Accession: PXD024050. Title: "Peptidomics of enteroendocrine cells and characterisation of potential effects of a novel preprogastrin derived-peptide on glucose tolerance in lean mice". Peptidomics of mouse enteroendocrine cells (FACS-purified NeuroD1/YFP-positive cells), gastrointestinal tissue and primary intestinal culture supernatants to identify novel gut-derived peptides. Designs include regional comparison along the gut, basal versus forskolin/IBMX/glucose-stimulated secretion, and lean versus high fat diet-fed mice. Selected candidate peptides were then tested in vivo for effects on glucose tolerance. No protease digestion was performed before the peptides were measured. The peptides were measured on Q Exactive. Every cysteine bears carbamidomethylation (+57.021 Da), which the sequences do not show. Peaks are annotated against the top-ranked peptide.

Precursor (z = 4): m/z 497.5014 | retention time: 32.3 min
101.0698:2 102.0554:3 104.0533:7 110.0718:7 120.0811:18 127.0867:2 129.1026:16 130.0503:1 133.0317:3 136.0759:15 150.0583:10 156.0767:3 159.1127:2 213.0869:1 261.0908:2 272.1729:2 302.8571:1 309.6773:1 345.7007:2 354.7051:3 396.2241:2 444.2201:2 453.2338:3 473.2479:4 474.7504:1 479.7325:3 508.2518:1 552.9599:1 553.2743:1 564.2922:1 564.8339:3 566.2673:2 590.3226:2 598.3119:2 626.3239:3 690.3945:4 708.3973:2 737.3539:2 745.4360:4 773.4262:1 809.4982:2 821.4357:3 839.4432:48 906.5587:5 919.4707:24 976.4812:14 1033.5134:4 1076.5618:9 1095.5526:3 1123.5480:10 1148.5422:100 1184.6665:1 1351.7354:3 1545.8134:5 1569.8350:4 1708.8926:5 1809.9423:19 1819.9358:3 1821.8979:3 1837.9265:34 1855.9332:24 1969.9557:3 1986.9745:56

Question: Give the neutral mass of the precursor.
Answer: That works out to 1985.976 Da: (m/z − 1.00728) × 4.

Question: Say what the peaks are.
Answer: 102.0554 -> E immonium, 104.0533 -> M immonium, 120.0811 -> F immonium, 136.0759 -> Y immonium, 150.0583 -> y1, 261.0908 -> y2-H2O, 309.6773 -> b5++, 473.2479 -> b12+++, 508.2518 -> b9-H2O++, 566.2673 -> b10-NH3++, 821.4357 -> y6-H2O, 839.4432 -> y6, 919.4707 -> b8, 1033.5134 -> b9, 1148.5422 -> b10, 1545.8134 -> b13, 1708.8926 -> b14, 1809.9423 -> a15, 1819.9358 -> b15-H2O, 1821.8979 -> y15-H2O, 1837.9265 -> b15, 1986.9745 -> precursor

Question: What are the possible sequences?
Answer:
* FARRSVSDNDIRKYEM | 99%

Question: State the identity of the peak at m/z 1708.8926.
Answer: The peak at m/z 1708.8926 is assigned to b14, which represents the first 14 residues (FARRSVSDNDIRKY), charge 1+.